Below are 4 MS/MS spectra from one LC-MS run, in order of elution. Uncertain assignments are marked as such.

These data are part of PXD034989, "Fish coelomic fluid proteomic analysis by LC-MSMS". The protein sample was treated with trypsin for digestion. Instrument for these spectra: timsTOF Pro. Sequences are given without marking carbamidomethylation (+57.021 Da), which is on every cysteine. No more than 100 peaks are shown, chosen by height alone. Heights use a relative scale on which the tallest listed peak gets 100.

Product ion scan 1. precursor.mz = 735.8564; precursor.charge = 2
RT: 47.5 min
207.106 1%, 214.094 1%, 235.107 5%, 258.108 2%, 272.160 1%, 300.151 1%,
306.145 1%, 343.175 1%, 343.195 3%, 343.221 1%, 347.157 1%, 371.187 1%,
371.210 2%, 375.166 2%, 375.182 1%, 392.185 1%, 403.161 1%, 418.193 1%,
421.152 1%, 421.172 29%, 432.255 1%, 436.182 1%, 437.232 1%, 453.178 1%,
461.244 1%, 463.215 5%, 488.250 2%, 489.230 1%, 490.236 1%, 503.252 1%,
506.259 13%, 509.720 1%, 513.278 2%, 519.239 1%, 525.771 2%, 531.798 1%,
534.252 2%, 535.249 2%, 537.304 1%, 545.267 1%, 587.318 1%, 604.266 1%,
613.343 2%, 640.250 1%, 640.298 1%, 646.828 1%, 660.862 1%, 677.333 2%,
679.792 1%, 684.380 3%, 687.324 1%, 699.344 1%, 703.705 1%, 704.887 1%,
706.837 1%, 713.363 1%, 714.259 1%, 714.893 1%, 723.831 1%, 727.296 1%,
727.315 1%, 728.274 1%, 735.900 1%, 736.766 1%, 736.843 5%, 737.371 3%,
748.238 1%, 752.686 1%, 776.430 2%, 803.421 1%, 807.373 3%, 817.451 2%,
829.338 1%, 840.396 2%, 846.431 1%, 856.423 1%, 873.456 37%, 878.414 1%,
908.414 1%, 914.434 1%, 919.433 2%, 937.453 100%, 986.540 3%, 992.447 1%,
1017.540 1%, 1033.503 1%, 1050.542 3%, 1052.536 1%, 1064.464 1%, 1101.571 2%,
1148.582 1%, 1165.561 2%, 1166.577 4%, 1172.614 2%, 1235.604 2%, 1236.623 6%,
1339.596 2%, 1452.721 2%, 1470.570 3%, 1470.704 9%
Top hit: YAADIPYM(ox)QNLR - 99%
Modifications: oxidation on M8; Chemical formula: C65H99N17O20S; Explained intensity: 67%; Bond coverage: 6 of 11
Annotated peaks: y5 = 677.333; y6 = 840.396; y7 = 937.453; y8 = 1050.542; y8++ = 525.771; y9 = 1165.561; y10 = 1236.623; b2 = 235.107; b3 = 306.145; b4 = 421.172; b5 = 534.252; y4-NH3 = 513.278; y5-CH4SO = 613.343; y7-CH4SO = 873.456; y8-CH4SO = 986.540; y8-NH3 = 1033.503; y9-CH4SO = 1101.571; b4-H2O = 403.161; a5 = 506.259; p = 1470.704; int. AAD = 258.108; int. ADI = 300.151; int. DIPY = 489.230

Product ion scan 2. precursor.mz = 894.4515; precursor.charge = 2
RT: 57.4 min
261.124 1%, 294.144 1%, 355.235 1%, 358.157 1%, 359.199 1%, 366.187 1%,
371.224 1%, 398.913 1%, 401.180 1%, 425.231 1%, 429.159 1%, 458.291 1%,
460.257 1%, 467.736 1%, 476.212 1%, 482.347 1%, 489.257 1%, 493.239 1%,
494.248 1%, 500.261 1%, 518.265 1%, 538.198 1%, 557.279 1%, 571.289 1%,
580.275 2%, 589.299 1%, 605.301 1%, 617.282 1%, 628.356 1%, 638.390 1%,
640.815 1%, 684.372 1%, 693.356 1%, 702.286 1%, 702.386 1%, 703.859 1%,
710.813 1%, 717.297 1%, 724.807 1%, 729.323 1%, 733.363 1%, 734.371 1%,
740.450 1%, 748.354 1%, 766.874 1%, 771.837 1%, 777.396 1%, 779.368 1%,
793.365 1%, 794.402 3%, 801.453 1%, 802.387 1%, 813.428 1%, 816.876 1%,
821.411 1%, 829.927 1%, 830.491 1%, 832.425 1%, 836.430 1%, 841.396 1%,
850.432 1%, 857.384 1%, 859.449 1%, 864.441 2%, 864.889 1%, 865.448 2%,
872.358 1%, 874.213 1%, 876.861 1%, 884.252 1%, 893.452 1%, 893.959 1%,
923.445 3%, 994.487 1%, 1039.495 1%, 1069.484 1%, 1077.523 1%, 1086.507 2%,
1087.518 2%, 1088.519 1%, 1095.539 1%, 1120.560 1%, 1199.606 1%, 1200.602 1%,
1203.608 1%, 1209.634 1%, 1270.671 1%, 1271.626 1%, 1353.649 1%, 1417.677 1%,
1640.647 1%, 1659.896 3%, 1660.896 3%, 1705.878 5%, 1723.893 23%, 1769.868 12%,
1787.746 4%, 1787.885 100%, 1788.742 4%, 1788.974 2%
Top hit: EKLM(ox)ALYETISQAM(ox)K - 90%
Modifications: oxidation on M4 and oxidation on M14; Chemical formula: C77H130N18O26S2; Explained intensity: 58%; Bond coverage: 11 of 14; Protein match: Apolipoprotein A-I-2 (O57524); Location: 247-261
Annotated peaks: y2 = 294.144; y4 = 493.239; y5 = 580.275; y6 = 693.356; y7 = 794.402; y8 = 923.445; y9 = 1086.507; y10 = 1199.606; y12 = 1417.677; y14++ = 829.927; b3 = 371.224; b4 = 518.265; b5 = 589.299; b6 = 702.386; b8 = 994.487; b9 = 1095.539; y4-NH3 = 476.212; y8-CH4SO = 859.449; y9-NH3 = 1069.484; y14-NH3++ = 821.411; b5-H2O = 571.289; b6-H2O = 684.372; b9-H2O = 1077.523; p = 1787.885; y9 iso1 = 1087.518; y9 iso2 = 1088.519; y10 iso1 = 1200.602

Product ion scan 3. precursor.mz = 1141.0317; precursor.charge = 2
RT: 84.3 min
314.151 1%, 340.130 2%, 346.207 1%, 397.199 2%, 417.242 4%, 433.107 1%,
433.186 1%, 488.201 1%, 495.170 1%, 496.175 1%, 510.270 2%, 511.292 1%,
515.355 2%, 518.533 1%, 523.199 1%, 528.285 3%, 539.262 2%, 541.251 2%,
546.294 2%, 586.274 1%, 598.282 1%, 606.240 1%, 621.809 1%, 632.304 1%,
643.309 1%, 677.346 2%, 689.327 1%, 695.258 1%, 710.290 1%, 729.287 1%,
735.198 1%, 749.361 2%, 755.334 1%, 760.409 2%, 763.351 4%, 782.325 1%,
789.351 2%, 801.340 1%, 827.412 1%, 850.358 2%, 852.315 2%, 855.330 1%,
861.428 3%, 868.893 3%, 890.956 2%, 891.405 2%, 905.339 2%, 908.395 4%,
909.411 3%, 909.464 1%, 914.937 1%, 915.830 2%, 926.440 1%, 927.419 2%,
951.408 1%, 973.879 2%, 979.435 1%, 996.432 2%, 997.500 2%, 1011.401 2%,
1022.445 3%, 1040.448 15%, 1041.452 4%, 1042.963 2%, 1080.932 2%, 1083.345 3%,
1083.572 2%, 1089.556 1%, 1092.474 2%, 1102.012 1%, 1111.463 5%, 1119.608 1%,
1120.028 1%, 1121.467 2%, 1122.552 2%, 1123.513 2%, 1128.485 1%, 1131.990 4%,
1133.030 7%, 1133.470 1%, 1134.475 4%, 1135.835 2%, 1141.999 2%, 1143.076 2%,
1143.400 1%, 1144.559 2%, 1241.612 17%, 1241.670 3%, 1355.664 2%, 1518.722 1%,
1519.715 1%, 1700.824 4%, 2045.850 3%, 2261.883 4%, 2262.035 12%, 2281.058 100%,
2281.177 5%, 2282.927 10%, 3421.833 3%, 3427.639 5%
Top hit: MSITLCGYNPPWEDLSAAQK - 90%
Modifications: only the fixed ones; Chemical formula: C100H153N25O32S2; Explained intensity: 48%; Bond coverage: 8 of 19
Annotated peaks: y3 = 346.207; y4 = 417.242; y8 = 861.428; y10 = 1144.559; y11 = 1241.612; y12 = 1355.664; y13 = 1518.722; b5 = 546.294; b7 = 763.351; b9 = 1040.448; b3-H2O = 314.151; b5-H2O = 528.285; b8-H2O = 908.395; b9-H2O = 1022.445; p = 2281.058; b9 iso1 = 1041.452; y13 iso1 = 1519.715

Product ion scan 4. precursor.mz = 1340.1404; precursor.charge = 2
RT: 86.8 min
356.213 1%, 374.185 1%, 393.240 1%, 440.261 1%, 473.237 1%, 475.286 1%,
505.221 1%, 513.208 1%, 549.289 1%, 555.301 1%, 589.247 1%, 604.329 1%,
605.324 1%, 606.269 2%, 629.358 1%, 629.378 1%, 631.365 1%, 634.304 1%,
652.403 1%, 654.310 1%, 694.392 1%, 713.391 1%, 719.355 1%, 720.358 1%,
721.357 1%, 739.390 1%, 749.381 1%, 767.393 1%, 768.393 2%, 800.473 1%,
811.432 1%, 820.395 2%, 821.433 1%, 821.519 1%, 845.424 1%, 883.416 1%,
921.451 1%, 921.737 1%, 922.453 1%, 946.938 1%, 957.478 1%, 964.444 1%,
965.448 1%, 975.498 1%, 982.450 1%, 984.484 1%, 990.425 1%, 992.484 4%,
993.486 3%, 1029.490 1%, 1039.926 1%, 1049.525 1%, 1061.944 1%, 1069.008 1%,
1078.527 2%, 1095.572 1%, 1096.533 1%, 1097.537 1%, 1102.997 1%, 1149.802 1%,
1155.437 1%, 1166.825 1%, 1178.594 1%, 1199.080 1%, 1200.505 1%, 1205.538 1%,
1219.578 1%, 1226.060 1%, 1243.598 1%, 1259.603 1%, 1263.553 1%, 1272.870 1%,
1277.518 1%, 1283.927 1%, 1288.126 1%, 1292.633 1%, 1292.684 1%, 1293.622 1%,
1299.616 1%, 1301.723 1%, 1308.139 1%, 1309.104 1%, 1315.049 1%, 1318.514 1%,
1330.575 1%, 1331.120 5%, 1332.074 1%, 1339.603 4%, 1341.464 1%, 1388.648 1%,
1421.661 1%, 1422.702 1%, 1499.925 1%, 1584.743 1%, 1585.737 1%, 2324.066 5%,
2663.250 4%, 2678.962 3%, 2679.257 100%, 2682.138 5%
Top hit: ELITFYDNVYENSVATTLTDQDK - 60%
Annotated peaks: y4 = 505.221; y5 = 606.269; y6 = 719.355; y7 = 820.395; y8 = 921.451; y9 = 992.484; y11 = 1178.594; y12 = 1292.633; y13 = 1421.661; y14 = 1584.743; y20 = 2324.066; b3 = 356.213; b5 = 604.329; b6 = 767.393; y5-NH3 = 589.247; y19-H2O++ = 1102.997; b6-H2O = 749.381; b9-NH3 = 1078.527; p-H2O++ = 1331.120; p = 2679.257; y6 iso1 = 720.358; y6 iso2 = 721.357; y9 iso1 = 993.486; y14 iso1 = 1585.737